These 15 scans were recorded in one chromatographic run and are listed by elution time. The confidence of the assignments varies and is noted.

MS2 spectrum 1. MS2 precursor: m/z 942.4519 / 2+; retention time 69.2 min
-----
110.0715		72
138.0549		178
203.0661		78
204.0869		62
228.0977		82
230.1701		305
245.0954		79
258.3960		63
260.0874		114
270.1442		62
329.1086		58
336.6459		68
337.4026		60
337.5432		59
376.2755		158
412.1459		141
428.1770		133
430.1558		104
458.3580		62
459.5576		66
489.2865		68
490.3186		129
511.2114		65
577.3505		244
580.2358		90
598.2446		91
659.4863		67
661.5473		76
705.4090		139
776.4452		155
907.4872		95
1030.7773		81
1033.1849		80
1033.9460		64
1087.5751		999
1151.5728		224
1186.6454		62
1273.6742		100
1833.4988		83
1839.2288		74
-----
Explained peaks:
376.2755,y1
490.3186,y2
577.3505,y3
705.4090,y4
776.4452,y5
907.4872,y6
1151.5728,y8
203.0661,b2
260.0874,b3
1087.5751,y8-CH4SO
1186.6454,y9-CH4SO
1273.6742,y10-CH4SO
329.1086,b4-H2O
430.1558,b5-H2O
230.1701,tag ion
Rank 1: SDGSTVSVPM[+15.9949]MAQSNK[+229.1629]
Confidence in the match: more likely than not, 70%
Next best: SDGSTVSVP[+15.9949]MMAQSNK[+229.1629] - less likely, 25%
Localization is not certain.

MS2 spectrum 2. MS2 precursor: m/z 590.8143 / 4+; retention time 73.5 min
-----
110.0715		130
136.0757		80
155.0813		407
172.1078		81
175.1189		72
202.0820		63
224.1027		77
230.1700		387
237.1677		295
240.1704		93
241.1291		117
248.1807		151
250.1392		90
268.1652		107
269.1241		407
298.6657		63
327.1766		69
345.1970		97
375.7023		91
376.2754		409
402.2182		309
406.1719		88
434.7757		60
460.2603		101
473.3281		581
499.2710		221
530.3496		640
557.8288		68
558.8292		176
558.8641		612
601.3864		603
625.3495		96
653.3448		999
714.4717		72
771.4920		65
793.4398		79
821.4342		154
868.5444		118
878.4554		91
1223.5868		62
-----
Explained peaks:
376.2754,y1
473.3281,y2
237.1677,y2++
530.3496,y3
601.3864,y4
714.4717,y5
771.4920,y6
868.5444,y7
434.7757,y7++
345.1970,b1
402.2182,b2
499.2710,b3
653.3448,b5
821.4342,b7
878.4554,b8
1223.5868,b12
625.3495,a5
793.4398,a7
155.0813,internal GP
202.0820,internal NS
268.1652,internal PGI
269.1241,internal PGN
230.1700,tag ion
Rank 1: [+229.1629]-DGPPGPAGNSGSPGNPGIAGPK[+229.1629] picked at isotope +1
Confidence in the match: highly likely, 90%
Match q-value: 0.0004

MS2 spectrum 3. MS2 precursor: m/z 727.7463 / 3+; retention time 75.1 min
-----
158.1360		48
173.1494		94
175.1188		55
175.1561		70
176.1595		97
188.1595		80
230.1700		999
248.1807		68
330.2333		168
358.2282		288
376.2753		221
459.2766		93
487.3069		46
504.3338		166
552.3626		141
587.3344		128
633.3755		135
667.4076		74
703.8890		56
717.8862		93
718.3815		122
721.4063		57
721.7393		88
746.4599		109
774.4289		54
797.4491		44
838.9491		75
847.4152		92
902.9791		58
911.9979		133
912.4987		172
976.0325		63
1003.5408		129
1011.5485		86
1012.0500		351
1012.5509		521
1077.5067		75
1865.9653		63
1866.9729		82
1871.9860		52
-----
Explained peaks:
376.2753,y1
504.3338,y2
633.3755,y3
746.4599,y4
552.3626,y5++
667.4076,y7++
797.4491,y9++
911.9979,y11++
358.2282,b1
459.2766,b2
587.3344,b3
718.3815,b4
847.4152,b5
1077.5067,b7
717.8862,b8++
774.4289,b9++
838.9491,b10++
902.9791,b11++
487.3069,y2-NH3
330.2333,a1
721.4063,prec-H2O+++
721.7393,prec-NH3+++
230.1700,tag ion
912.4987,y11++ 13C
Rank 1: [+229.1629]-QTQMETEK[+229.1629]LEQK[+229.1629] picked at isotope +1
Confidence in the match: almost certain, 99%
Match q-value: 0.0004

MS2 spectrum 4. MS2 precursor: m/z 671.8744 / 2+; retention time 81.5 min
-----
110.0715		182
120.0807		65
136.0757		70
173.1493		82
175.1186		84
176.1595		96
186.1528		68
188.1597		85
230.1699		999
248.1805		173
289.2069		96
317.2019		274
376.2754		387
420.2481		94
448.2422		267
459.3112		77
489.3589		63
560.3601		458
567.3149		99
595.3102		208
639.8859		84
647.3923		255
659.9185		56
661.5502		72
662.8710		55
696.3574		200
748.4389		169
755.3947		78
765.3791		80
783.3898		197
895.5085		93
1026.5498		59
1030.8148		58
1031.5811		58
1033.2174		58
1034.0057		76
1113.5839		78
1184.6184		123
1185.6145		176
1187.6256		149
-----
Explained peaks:
376.2754,y1
560.3601,y3
647.3923,y4
748.4389,y5
895.5085,y6
1026.5498,y7
317.2019,b1
448.2422,b2
595.3102,b3
696.3574,b4
783.3898,b5
765.3791,b5-H2O
289.2069,a1
420.2481,a2
567.3149,a3
755.3947,a5
662.8710,prec-H2O++
120.0807,imm F
230.1699,tag ion
Rank 1: [+229.1629]-SMFTSPSK[+229.1629]
Confidence in the match: almost certain, 99%
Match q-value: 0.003

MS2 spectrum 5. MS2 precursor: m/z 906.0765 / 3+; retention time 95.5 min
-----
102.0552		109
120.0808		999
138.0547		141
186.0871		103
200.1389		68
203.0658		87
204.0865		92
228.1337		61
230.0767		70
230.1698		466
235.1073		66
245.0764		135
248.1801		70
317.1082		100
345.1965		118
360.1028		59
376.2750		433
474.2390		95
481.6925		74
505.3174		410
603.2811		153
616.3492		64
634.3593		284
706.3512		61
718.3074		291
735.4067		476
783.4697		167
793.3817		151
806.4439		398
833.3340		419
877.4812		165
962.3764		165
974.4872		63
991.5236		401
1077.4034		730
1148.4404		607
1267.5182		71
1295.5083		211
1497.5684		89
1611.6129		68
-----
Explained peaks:
376.2750,y1
505.3174,y2
634.3593,y3
735.4067,y4
806.4439,y5
877.4812,y6
991.5236,y7
345.1965,b1
474.2390,b2
603.2811,b3
718.3074,b4
833.3340,b5
962.3764,b6
1077.4034,b7
1148.4404,b8
1295.5083,b9
1497.5684,b11
1611.6129,b12
616.3492,y3-H2O
1267.5182,a9
186.0871,internal NA
200.1389,internal NI-CO
203.0658,internal SD
228.1337,internal NI
230.0767,internal DN
235.1073,internal FS
245.0764,internal ED
317.1082,internal SDN
360.1028,internal EDD
102.0552,imm E
120.0808,imm F
230.1698,tag ion
Rank 1: [+229.1629]-DEEDDEDAFSDNINAATEEK[+229.1629] picked at isotope +1
Confidence in the match: almost certain, 99%
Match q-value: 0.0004

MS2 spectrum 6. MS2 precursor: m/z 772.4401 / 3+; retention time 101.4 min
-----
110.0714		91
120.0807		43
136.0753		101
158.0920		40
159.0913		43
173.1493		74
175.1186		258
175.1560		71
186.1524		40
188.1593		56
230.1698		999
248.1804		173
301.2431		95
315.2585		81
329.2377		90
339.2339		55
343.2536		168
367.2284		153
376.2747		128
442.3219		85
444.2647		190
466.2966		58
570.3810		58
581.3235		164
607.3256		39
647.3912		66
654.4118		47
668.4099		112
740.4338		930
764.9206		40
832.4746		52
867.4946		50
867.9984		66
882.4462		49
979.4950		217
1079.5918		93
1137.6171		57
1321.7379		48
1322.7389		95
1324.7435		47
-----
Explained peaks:
175.1186,y1
882.4462,y7
979.4950,y8
867.4946,y14++
367.2284,b1
466.2966,b2
581.3235,b3
668.4099,b9++
158.0920,y1-NH3
339.2339,a1
110.0714,imm H
136.0753,imm Y
230.1698,tag ion
867.9984,y14++ 13C
Rank 1: [+229.1629]-HVDLGGGLK[+229.1629]PPGYYVQR picked at isotope +1
Confidence in the match: highly likely, 90%
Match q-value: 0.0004

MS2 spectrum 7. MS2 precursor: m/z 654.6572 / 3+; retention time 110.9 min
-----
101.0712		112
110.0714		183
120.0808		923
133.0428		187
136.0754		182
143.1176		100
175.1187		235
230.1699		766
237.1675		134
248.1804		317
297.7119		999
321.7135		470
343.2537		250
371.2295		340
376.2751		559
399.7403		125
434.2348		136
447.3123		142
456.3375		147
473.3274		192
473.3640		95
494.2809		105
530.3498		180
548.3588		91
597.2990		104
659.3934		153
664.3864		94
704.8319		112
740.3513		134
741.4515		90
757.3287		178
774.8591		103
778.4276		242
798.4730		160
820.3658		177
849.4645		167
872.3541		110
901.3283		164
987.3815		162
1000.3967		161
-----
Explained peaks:
175.1187,y1
434.2348,y4
597.2990,y5
757.3287,y6
872.3541,y7
987.3815,y8
343.2537,b1
456.3375,b2
741.4515,b5-CH4SO
798.4730,b6-CH4SO
133.0428,imm C(cam)
136.0754,imm Y
230.1699,tag ion
Rank 1: [+229.1629]-LLM[+15.9949]MAGIDN[+0.9840]C[+57.0215]YTSAR
Confidence in the match: more likely than not, 65%
Next best: [+229.1629]-LLMM[+15.9949]AGIDNC[+57.0215]YTSAR picked at isotope +1 - less likely, 5%; [+229.1629]-LLM[+15.9949]MAGIDNC[+57.0215]YTSAR picked at isotope +1 - less likely, 5%; none of these - less likely, 25%

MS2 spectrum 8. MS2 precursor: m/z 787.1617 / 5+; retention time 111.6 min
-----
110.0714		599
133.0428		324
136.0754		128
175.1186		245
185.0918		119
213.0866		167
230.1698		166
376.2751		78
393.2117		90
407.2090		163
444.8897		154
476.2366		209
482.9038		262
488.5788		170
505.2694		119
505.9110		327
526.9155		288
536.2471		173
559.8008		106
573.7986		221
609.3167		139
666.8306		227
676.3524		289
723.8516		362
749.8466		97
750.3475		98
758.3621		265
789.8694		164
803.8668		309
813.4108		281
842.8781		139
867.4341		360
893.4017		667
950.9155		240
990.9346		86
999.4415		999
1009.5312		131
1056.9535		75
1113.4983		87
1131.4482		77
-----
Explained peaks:
175.1186,y1
867.4341,y7
749.8466,y11++
842.8781,y13++
893.4017,y14++
950.9155,y15++
999.4415,y16++
1056.9535,y17++
1113.4983,y18++
476.2366,b2
676.3524,b4
813.4108,b5
407.2090,b5++
1009.5312,b7
505.2694,b7++
573.7986,b8++
609.3167,b9++
666.8306,b10++
444.8897,b10+++
723.8516,b11++
482.9038,b11+++
803.8668,b12++
536.2471,b12+++
990.9346,y16-NH3++
185.0918,internal DP-CO
213.0866,internal DP
110.0714,imm H
133.0428,imm C(cam)
136.0754,imm Y
230.1698,tag ion
750.3475,y11++ 13C
Rank 1: [+229.1629]-MDLSHPVHADNC[+57.0215]VLDPDTGEC[+57.0215]WREPPAYTYR picked at isotope +1
Confidence in the match: almost certain, 99%
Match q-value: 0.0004

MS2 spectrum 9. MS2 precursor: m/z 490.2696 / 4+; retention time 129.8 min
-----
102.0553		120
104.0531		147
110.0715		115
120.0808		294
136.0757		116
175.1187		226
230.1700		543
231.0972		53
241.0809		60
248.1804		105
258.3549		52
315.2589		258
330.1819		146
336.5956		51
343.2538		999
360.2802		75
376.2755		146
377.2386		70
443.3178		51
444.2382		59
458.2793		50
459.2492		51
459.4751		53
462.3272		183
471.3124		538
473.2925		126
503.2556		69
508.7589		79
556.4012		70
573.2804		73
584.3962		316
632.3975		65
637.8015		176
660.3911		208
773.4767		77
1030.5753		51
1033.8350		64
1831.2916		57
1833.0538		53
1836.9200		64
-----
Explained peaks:
175.1187,y1
503.2556,y4
330.1819,y5++
444.2382,y7++
508.7589,y8++
573.2804,y9++
637.8015,y10++
343.2538,b1
471.3124,b2
584.3962,b3
315.2589,a1
443.3178,a2
556.4012,a3
102.0553,imm E
230.1700,tag ion
Rank 1: [+229.1629]-IQLVEEELDRAQER picked at isotope +1
Confidence in the match: almost certain, 99%
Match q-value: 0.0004

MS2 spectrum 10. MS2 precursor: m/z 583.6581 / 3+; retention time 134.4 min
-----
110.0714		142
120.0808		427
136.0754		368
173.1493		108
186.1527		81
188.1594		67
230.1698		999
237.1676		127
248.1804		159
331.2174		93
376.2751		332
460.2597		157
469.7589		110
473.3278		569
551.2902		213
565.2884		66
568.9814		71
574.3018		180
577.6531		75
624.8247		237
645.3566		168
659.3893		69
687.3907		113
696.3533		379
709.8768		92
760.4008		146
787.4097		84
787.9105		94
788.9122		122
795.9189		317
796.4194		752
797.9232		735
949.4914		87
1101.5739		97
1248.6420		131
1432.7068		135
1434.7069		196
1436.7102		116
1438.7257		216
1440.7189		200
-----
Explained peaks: nothing assigned
Rank 1: not identified

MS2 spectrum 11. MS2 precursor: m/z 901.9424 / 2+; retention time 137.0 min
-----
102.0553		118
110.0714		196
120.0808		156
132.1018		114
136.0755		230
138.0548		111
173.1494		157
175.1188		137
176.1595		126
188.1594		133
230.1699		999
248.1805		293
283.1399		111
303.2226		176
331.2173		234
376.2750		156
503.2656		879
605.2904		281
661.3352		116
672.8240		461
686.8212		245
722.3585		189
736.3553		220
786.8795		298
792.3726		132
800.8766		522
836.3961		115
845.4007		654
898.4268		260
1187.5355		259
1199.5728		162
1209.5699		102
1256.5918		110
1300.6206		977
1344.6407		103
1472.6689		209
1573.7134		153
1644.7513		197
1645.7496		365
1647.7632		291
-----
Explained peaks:
132.1018,y1
898.4268,y8
1199.5728,y11
1300.6206,y12
1472.6689,y14
331.2173,b1
503.2656,b3
661.3352,b5
792.3726,b6
303.2226,a1
283.1399,internal PAN
136.0755,imm Y
230.1699,tag ion
Rank 1: [+229.1629]-TGDTGMLPANYVEAI and a sodium ion in place of a proton (+21.982 Da), position not fixed by the fragments
Confidence in the match: highly likely, 90%

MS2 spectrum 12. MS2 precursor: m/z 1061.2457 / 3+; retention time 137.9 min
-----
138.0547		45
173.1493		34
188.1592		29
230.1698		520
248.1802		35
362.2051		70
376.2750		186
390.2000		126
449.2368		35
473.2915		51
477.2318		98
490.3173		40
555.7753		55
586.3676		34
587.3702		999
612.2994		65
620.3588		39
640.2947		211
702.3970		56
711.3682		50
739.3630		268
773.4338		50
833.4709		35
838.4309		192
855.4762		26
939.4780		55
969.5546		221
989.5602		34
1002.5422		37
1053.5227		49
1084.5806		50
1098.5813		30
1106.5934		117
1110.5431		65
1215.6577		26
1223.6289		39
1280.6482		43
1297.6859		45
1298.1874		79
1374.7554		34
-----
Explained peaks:
376.2750,y1
490.3173,y2
587.3702,y3
702.3970,y4
773.4338,y5
969.5546,y7
1084.5806,y8
390.2000,b1
477.2318,b2
640.2947,b3
739.3630,b4
838.4309,b5
939.4780,b6
1053.5227,b7
1110.5431,b8
1223.6289,b9
1280.6482,b10
1106.5934,b16++
1297.6859,b20++
473.2915,y2-NH3
855.4762,y6-NH3
362.2051,a1
449.2368,a2
612.2994,a3
711.3682,a4
620.3588,internal FK[+229.1629]D
230.1698,tag ion
1298.1874,b20++ 13C
Rank 1: [+229.1629]-C[+57.0215]SYVVTNGLGVNVFK[+229.1629]DPVADPNK[+229.1629] picked at isotope +1
Confidence in the match: almost certain, 98%
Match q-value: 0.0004

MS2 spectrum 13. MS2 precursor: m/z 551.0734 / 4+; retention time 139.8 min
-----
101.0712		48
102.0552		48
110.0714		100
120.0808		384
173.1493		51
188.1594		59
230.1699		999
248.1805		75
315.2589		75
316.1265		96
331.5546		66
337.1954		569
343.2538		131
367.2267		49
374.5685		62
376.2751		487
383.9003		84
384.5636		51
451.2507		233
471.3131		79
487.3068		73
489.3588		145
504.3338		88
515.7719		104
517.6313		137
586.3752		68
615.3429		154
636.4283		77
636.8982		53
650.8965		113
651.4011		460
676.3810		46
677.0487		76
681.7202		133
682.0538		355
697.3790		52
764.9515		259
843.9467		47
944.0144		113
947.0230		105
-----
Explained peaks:
376.2751,y1
504.3338,y2
651.4011,y3
451.2507,y5++
515.7719,y6++
343.2538,b1
471.3131,b2
586.3752,b6++
650.8965,b7++
487.3068,y2-NH3
315.2589,a1
101.0712,imm Q
102.0552,imm E
120.0808,imm F
230.1699,tag ion
Rank 1: [+229.1629]-LQTLK[+229.1629]EELDFQK[+229.1629] with a sodium ion in place of a proton (+21.982 Da) (unlocalised)
Confidence in the match: highly likely, 90%

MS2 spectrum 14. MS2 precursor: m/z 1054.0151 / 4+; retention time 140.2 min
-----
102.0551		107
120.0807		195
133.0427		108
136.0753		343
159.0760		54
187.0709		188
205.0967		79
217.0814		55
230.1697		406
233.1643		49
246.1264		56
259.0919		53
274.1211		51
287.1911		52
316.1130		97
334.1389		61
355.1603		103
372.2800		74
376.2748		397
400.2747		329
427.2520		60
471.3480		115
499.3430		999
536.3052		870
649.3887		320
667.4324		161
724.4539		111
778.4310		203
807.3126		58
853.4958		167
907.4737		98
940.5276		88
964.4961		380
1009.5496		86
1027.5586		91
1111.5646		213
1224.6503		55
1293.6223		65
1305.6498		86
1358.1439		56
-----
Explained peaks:
376.2748,y1
536.3052,y2
649.3887,y3
778.4310,y4
907.4737,y5
964.4961,y6
1111.5646,y7
1224.6503,y8
287.1911,b1
400.2747,b2
499.3430,b3
667.4324,b5
724.4539,b6
853.4958,b7
940.5276,b8
1027.5586,b9
1305.6498,b11
1009.5496,b9-H2O
372.2800,a2
471.3480,a3
159.0760,internal TG
187.0709,internal GE
205.0967,internal FG
217.0814,internal ES
246.1264,internal C[+57.0215]L-CO
259.0919,internal EE
274.1211,internal C[+57.0215]L
316.1130,internal ADE
334.1389,internal FGE
355.1603,internal PAGE
102.0551,imm E
120.0807,imm F
133.0427,imm C(cam)
136.0753,imm Y
230.1697,tag ion
Rank 1: [+229.1629]-GLVPAGESSYDTGGENYK[+229.1629]DADEC[+57.0215]LLFGEEIC[+57.0215]K[+229.1629] picked at isotope +2
Confidence in the match: more likely than not, 75%
Next best: [+229.1629]-GLVPAGESSYDTGGEN[+0.9840]YK[+229.1629]DADEC[+57.0215]LLFGEEIC[+57.0215]K[+229.1629] picked at isotope +1 - less likely, 25%
The 1 Da shift has two readings: isotope or deamidation.

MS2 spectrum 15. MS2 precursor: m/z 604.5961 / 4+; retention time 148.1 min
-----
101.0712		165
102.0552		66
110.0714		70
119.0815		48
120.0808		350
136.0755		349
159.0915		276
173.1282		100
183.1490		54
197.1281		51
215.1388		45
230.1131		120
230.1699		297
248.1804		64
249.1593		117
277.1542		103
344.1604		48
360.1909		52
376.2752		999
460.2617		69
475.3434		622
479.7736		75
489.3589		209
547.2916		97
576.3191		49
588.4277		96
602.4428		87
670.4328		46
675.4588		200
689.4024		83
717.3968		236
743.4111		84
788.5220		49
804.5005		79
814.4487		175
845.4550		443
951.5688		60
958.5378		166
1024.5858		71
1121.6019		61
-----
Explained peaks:
376.2752,y1
475.3434,y2
588.4277,y3
675.4588,y4
804.5005,y5
951.5688,y6
460.2617,b2
547.2916,b3
717.3968,b5
845.4550,b6
958.5378,b7
1121.6019,b8
689.4024,a5
197.1281,internal LT-H2O
215.1388,internal LT
230.1131,internal TQ
249.1593,internal IY-CO
277.1542,internal IY
101.0712,imm Q
102.0552,imm E
120.0808,imm F
136.0755,imm Y
230.1699,tag ion
Rank 1: [+229.1629]-TESGLQIYLTQFESLVK[+229.1629] picked at isotope +1
Confidence in the match: almost certain, 99%
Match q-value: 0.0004

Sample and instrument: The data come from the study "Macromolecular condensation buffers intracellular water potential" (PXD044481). Species of origin: Mus musculus. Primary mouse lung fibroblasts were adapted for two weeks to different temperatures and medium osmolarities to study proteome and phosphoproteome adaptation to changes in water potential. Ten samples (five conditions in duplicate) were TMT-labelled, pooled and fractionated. Sample conditions: material: primary lung fibroblasts; tmt channels: control, hypoosmotic, hyperosmotic, low temperature, high temperature (duplicates) mixed in one run. enzyme=trypsin. Fragmentation by HCD; spectra measured on Q Exactive.